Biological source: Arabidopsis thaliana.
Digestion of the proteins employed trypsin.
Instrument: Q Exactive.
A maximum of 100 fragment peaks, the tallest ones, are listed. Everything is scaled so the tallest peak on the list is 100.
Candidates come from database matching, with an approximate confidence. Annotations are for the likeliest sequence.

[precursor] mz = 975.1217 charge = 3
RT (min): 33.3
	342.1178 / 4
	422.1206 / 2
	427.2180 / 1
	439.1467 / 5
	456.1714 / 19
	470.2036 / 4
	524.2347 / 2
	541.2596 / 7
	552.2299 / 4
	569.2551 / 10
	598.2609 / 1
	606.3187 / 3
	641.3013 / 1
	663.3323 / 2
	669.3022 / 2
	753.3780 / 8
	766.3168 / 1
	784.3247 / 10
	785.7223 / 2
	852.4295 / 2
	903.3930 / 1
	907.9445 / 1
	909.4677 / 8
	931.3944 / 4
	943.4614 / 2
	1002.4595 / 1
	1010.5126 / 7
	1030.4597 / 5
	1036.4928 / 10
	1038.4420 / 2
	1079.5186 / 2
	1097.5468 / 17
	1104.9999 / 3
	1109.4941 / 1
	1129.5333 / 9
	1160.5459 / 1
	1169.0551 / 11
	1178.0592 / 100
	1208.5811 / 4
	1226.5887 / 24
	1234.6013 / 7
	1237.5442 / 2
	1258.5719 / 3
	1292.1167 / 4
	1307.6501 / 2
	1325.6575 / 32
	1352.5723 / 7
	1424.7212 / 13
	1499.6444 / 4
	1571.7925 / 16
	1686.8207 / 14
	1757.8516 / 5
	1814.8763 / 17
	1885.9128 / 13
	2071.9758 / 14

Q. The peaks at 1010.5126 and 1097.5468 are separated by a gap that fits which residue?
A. The interval measures 87.0342 and matches serine (S), residue mass 87.0320.

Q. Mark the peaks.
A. y22 2+ at 1178.0592 | y12 at 1325.6575 | y11 at 1226.5887 | b4 at 456.1714 | y17 at 1814.8763 | y10 at 1097.5468 | y14 at 1571.7925 | y20 at 2071.9758 | y15 at 1686.8207 | y13 at 1424.7212 | y18 at 1885.9128 | y22-H2O 2+ at 1169.0551 | y20 2+ at 1036.4928 | b5 at 569.2551 | y21 2+ at 1129.5333 | y6 at 753.3780 | y8 at 909.4677 | b13 at 1352.5723 | y9 at 1010.5126 | y23 2+ at 1234.6013 | a5 at 541.2596 | y16 at 1757.8516 | b4-NH3 at 439.1467 | b5-NH3 at 552.2299 | y11-H2O at 1208.5811 | int PWGE at 470.2036 | y24 2+ at 1292.1167 | b14 at 1499.6444 | y12-H2O at 1307.6501 | y18 2+ at 943.4614 | b9 at 1038.4420 | y12 2+ at 663.3323 | b12 at 1237.5442 | b10 at 1109.4941 | y17 2+ at 907.9445 | int PWGEAG at 598.2609

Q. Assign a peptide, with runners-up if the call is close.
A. NPEDIPWGEAGADFVVESTGVFTDKDK
Match confidence: 0.99